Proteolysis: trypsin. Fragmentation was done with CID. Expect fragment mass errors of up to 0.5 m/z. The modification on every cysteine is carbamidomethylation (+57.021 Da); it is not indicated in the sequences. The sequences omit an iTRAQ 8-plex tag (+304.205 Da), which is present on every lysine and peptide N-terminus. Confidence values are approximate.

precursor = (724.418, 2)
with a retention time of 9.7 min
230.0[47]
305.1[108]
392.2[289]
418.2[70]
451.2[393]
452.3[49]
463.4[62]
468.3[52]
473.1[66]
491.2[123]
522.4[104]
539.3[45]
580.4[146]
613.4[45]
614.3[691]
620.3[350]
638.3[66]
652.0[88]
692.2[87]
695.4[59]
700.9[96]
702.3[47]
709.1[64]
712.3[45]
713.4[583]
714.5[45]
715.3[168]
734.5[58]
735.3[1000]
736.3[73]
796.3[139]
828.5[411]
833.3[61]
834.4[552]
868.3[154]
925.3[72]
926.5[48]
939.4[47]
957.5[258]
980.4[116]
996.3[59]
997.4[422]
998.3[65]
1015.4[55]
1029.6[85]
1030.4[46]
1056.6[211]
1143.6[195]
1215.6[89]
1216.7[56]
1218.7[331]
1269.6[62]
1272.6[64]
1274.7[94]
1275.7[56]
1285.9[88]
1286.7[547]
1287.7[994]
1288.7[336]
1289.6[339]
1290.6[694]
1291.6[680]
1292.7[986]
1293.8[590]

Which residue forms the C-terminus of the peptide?
Lysine [K].

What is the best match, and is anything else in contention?
SVEDVYK, 0.99

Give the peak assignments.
{"b1": 392.2, "y1": 451.2, "y1 isotope": 452.3, "a2": 463.4, "b2-H2O": 473.1, "b2": 491.2, "y2": 614.3, "b3": 620.3, "y3-H2O": 695.4, "y3": 713.4, "y3 isotope": 714.5, "parent-H2O^2": 715.3, "b4": 735.3, "b4 isotope": 736.3, "y4": 828.5, "b5": 834.4, "y5-H2O": 939.4, "y5": 957.5, "b6": 997.4, "b6 isotope": 998.3, "y6": 1056.6}